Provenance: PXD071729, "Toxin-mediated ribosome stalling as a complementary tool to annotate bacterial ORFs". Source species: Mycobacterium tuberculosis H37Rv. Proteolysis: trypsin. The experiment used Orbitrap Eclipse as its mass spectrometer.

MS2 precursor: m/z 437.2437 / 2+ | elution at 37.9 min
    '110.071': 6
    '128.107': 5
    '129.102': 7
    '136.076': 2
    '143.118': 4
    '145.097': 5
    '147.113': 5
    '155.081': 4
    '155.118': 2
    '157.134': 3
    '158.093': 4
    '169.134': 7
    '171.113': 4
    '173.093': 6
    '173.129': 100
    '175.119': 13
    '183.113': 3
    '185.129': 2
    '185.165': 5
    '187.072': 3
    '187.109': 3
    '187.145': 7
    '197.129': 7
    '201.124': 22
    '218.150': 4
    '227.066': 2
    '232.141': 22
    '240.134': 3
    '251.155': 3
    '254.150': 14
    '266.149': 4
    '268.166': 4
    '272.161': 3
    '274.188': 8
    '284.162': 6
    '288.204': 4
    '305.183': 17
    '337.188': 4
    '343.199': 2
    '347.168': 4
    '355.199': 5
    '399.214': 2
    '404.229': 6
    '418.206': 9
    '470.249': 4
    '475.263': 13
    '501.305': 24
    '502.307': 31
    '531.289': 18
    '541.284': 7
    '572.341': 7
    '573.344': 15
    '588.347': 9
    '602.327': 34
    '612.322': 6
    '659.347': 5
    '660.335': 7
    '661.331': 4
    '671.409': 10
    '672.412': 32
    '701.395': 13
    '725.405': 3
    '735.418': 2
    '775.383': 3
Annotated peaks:
* 145.097 = a(2)
* 155.081 = b(2)-H2O
* 158.093 = y(1)-NH3
* 173.093 = b(2)
* 175.119 = y(1)
* 232.141 = y(2)
* 254.150 = b(3)-H2O
* 266.149 = y(5)++
* 272.161 = b(3)
* 343.199 = b(4)
* 347.168 = y(3)
* 418.206 = y(4)
* 531.289 = y(5)
* 602.327 = y(6)
* 701.395 = y(7)
Peptide matches:
  ATVALADGR (99%)
Mods: none
Formula: C36H64N12O13
Calculated mass: 872.4716 Da
Explained intensity: 26%
Neutral mass: 872.473 Da
Stretches of unproven order: A1-T2
Probably mixed in: TVVAPVSAK/2 at m/z 436.27, with y(1) 147.113, b(2) 201.124, y(2) 218.150, y(3) 305.183, y(5) 501.305, y(6) 572.341, y(7) 671.409